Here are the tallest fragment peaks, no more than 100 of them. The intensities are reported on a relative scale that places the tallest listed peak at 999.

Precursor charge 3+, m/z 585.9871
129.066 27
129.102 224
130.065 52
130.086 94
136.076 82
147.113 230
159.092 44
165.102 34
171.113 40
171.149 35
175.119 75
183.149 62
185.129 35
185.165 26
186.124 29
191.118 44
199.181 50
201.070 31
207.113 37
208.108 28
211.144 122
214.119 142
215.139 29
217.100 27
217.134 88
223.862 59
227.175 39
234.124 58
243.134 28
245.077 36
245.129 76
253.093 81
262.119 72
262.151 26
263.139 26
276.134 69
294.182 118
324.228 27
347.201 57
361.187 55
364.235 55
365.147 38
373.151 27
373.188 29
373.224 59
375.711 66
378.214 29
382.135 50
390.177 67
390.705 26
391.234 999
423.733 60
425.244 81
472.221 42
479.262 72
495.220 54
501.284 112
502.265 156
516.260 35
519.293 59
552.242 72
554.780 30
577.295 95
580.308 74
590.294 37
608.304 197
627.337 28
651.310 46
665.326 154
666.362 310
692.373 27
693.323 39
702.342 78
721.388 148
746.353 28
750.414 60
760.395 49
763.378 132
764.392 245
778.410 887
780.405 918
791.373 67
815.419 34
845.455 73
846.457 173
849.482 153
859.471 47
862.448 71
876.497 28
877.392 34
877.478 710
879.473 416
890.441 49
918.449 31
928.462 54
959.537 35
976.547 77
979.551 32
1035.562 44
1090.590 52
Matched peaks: 129.102 -> y1-H2O; 130.086 -> y1-NH3; 147.113 -> y1; 171.113 -> internal LG; 186.124 -> internal VN-CO; 199.181 -> a2; 214.119 -> internal VN; 215.139 -> internal Q[Deamidated]L-CO; 217.134 -> internal PF-CO; 227.175 -> b2; 234.124 -> internal NF-CO; 243.134 -> internal Q[Deamidated]L; 245.077 -> internal DQ[Deamidated]; 245.129 -> internal PF; 253.093 -> internal HD; 262.119 -> internal NF; 276.134 -> internal FQ; 294.182 -> y2; 361.187 -> internal VNF; 364.235 -> b3; 373.188 -> internal FQP; 373.224 -> y3-H2O; 382.135 -> internal HDQ[Deamidated]; 390.177 -> internal NFQ; 390.705 -> y6++; 391.234 -> y3; 479.262 -> b4; 495.220 -> internal LHDQ[Deamidated]; 501.284 -> y4-H2O; 502.265 -> y4-NH3; 519.293 -> y4; 580.308 -> precursor-NH3+++; 590.294 -> b5-H2O; 608.304 -> b5; 666.362 -> y5; 721.388 -> b6; 750.414 -> a7; 760.395 -> b7-H2O; 763.378 -> y6-NH3; 778.410 -> b7; 780.405 -> y6; 849.482 -> a8; 859.471 -> b8-H2O; 862.448 -> y7-NH3; 877.478 -> b8; 879.473 -> y7; 976.547 -> b9; 1035.562 -> y9; 1090.590 -> b10
Ranking: {"LLHDQ[Deamidated]LGVVNFQPFK": "firm"}
Modified residues: deamidation on Q5 | Formula: C83H126N20O22 | Share of listed intensity explained: 73% | From protein: Coatomer subunit alpha (alphaCOP, O77285) | Position in protein: 952-966 | Protein's organism: Drosophila melanogaster | Order taken from the database: none

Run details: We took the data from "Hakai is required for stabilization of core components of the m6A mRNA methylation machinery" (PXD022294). The sample is from Drosophila melanogaster. The sample was digested using trypsin. Acquired on Q Exactive Plus with HCD.